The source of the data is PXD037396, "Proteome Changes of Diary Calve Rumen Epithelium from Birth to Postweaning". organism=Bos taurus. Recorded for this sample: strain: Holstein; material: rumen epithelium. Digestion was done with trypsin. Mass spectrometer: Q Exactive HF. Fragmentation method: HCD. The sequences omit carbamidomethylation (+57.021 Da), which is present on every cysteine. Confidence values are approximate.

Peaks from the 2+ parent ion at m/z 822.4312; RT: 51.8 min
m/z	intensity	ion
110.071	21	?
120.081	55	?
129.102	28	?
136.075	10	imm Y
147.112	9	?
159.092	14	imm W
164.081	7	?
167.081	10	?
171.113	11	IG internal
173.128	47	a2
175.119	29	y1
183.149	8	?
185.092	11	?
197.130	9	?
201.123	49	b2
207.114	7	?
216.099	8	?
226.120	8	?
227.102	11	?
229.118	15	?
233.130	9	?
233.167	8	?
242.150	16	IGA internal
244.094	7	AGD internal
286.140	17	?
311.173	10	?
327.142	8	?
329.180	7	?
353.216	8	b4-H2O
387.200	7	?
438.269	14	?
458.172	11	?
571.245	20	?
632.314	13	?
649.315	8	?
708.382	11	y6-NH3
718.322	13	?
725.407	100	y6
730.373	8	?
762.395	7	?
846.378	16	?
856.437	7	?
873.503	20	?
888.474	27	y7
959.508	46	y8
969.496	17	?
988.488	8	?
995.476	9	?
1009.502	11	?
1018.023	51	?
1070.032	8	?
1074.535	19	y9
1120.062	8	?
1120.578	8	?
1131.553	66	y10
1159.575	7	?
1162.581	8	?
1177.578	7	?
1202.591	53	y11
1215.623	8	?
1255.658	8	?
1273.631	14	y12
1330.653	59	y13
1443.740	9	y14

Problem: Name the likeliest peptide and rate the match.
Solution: SLIGAAGDAYPGPLWR
Confidence: 0.99
Competing matches: none found

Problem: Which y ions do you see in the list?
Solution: y1, y6, y7, y8, y9, y10, y11, y12, y13 and y14.

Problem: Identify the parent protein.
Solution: Isoform 2 of Urea transporter 1 (SLC14A1, Q5QF96-2), residues 5 to 20; number of other genes with the same peptide: 1.